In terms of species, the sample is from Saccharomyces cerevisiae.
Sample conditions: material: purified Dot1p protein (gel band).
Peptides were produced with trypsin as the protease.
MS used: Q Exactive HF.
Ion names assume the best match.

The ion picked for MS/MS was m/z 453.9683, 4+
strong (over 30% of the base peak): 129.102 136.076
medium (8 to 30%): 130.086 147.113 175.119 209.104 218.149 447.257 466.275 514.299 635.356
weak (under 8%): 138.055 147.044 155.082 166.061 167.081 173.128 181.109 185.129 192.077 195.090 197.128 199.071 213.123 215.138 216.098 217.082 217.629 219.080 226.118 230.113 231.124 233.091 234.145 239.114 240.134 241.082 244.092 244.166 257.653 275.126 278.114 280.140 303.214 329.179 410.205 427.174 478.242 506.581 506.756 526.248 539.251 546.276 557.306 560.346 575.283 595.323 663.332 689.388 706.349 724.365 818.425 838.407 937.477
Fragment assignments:
147.113	y1 +K
218.149	y2 +A
447.257	y4 +TQ
560.346	y5 +L
689.388	y6 +E
818.425	y7 +E
478.242	y8++ +H
506.756	y9++ +G
575.283	y10++ +H
278.114	b2 +YN
129.102	y1-H2O
130.086	y1-NH3
329.179	y3-NH3
937.477	y8-H2O
136.076	immonium Y
Potential peptides:
* YNEEKHGHEELTQAK [99%]
Intensity explained: 49%
Species: Saccharomyces cerevisiae